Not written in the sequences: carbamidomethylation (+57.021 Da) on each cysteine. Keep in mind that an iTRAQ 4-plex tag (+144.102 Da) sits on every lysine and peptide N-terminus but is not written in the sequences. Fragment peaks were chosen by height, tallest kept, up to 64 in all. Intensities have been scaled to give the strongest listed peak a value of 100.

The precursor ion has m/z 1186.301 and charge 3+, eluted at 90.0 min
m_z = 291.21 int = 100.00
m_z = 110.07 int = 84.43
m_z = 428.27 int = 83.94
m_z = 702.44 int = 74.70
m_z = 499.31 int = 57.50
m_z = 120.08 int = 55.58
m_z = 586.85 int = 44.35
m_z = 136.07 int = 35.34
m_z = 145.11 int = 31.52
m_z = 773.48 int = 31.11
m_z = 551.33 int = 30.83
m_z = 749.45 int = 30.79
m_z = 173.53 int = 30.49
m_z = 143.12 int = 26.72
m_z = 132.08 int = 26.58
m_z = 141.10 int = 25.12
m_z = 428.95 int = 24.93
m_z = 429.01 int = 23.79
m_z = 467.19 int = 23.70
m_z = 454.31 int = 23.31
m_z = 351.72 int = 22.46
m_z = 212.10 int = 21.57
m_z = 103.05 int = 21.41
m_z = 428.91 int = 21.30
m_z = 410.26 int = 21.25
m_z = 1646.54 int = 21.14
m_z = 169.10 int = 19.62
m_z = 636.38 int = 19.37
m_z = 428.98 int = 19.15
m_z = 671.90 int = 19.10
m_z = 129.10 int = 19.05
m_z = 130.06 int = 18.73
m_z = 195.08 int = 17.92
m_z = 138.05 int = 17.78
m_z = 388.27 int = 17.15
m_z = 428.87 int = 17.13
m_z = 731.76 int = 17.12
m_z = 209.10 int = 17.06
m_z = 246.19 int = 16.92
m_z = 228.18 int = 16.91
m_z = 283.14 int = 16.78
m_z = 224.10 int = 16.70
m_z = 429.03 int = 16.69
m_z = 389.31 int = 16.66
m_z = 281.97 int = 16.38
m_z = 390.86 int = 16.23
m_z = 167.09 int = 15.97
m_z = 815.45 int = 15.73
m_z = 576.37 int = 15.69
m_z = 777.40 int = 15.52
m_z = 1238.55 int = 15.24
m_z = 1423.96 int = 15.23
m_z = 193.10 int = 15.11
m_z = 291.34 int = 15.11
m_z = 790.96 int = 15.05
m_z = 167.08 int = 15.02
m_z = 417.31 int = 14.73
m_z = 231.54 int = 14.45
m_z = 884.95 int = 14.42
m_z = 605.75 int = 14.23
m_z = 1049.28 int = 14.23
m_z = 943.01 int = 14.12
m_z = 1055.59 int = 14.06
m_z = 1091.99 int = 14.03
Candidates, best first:
  KVADALTNAVAHVDDMPNALSALSDLHAHK | 0.90
Theoretical neutral mass: 3555.8833 Da; Matched intensity: 45%; From protein: Hemoglobin subunit alpha (HBA1, P69905); Location: 62-91; Species: Homo sapiens; Neutral mass: 3555.881 Da
Peak annotations: 110.07: immonium H, 145.11: tag ion, 283.14: internal PNA, 291.21: y1+, 351.72: b4++, 389.31: a1+, 410.26: y2-H2O+, 417.31: b1+, 428.27: y2+, 467.19: internal HVDD, 499.31: y3+, 551.33: b8++, 586.85: b9++, 636.38: y4+, 671.90: b11++, 702.44: b4+, 749.45: y5+, 773.48: b5+

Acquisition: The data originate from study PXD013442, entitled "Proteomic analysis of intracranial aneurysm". Material from Homo sapiens was analysed. Recorded for this sample: material: brain vessel tissue; groups in itraq mix: control and three intracranial aneurysm subgroups (pooled). The peptides come from proteins digested with trypsin. Fragment spectra were generated by HCD and measured on LTQ Orbitrap.